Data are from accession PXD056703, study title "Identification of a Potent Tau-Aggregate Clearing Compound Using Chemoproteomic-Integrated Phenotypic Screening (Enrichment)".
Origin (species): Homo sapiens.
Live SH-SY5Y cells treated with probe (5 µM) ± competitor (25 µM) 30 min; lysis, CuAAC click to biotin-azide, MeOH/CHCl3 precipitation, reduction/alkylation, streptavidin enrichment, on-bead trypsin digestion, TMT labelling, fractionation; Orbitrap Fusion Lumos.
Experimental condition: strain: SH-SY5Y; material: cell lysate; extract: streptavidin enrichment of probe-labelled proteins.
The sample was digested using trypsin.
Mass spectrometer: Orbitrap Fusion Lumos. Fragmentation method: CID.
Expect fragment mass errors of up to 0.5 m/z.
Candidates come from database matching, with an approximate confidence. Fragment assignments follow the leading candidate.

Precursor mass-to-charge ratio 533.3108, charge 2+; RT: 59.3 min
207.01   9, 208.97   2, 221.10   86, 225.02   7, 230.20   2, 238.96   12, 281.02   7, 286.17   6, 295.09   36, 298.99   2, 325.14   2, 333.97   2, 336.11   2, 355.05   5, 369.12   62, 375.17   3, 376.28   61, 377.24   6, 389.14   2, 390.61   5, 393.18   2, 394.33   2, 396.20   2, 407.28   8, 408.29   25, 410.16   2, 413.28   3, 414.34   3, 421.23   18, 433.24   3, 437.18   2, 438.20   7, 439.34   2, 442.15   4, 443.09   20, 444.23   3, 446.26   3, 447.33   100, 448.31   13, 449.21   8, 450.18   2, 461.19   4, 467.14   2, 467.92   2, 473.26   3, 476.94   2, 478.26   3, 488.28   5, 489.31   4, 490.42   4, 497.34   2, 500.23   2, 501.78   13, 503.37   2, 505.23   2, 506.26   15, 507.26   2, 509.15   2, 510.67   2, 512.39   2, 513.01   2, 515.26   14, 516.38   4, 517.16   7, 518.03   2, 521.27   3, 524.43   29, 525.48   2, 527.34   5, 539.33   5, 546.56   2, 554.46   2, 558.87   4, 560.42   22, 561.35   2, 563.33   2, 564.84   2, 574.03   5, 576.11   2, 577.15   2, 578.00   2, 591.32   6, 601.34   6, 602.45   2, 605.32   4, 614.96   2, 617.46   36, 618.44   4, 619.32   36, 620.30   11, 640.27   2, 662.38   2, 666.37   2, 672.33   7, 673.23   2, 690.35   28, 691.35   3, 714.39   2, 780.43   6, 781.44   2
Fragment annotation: y1 +K[TMT6plex] at 376.28, y2 +A at 447.33, y3 +L at 560.42, y4 +G at 617.46, y5 +Y at 780.43, b3 +LGD at 286.17, b5 +YG at 506.26, b6 +L at 619.32, b7 +A at 690.35, b5-H2O at 488.28, b6-H2O at 601.34, b7-H2O at 672.33, a4 at 421.23, p-H2O(2+) at 524.43, y1 iso1 at 377.24, b5 iso1 at 507.26, y3 iso1 at 561.35, b6-H2O iso1 at 602.45, y4 iso1 at 618.44, b6 iso1 at 620.30, b7-H2O iso1 at 673.23, b7 iso1 at 691.35, y5 iso1 at 781.44
Sequence: LGDYGLAK[TMT6plex]
Estimated probability: 99%
Monoisotopic mass: 1064.6069 Da | Explained intensity: 45% | Cleavages seen: 5 of 7 | Protein's organism: Homo sapiens